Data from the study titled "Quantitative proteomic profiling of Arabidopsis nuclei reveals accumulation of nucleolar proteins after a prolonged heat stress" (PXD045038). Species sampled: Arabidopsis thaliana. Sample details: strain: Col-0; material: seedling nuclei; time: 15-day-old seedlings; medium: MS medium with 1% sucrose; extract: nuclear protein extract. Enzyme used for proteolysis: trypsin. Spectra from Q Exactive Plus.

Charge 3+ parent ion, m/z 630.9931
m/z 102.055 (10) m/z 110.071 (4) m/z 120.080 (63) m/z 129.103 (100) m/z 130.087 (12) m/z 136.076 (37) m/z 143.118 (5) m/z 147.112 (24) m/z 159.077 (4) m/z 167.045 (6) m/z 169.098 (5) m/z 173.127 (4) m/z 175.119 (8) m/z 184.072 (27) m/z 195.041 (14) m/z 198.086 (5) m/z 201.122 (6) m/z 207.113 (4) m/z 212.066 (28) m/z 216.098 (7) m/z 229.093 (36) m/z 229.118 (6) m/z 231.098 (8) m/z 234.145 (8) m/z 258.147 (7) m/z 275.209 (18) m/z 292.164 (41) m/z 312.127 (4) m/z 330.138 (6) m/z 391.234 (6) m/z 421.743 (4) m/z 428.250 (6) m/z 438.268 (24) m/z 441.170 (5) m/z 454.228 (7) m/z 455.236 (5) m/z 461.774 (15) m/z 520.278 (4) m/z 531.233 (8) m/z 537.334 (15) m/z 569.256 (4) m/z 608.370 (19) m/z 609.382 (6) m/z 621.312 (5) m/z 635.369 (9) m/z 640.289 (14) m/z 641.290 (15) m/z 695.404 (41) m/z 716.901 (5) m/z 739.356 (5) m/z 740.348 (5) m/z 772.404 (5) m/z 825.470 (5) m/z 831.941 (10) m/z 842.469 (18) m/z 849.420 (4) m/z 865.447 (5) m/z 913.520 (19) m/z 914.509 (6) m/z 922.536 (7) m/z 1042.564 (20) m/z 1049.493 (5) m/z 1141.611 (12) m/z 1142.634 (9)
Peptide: NNTEYKVEAFSAVYKK
Est. probability: 99%
Modifications: none
Chemical formula: C86H131N21O27
Calculated mass: 1889.9523 Da
Mass error: +2.7 ppm
Matched intensity: 76%
Backbone bonds with an ion: 14 of 15
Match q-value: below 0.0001
Species: Arabidopsis thaliana
Observed mass: 1889.957 Da
Order not shown by the fragments: none
Fragment ions:
  102.055 immonium E
  120.080 immonium F
  129.103 y1-18
  130.087 y1-17
  136.076 immonium Y
  147.112 y1
  159.077 int(SA)
  198.086 int(NT-18)
  201.122 int(VE-28)
  212.066 b2-17
  216.098 int(NT)
  229.093 b2
  229.118 int(VE)
  231.098 int(TE)
  258.147 int(SAV)
  275.209 y2
  292.164 int(YK)
  312.127 b3-18
  330.138 b3
  391.234 int(YKV)
  421.743 y7^2
  428.250 int(KVEA)
  438.268 y3
  441.170 b4-18
  520.278 int(EYKV)
  537.334 y4
  608.370 y5
  635.369 y11^2
  695.404 y6
  716.901 y12^2
  772.404 y13-18^2
  831.941 y14^2
  842.469 y7
  849.420 b7
  913.520 y8
  1042.564 y9
  1049.493 b9
  1141.611 y10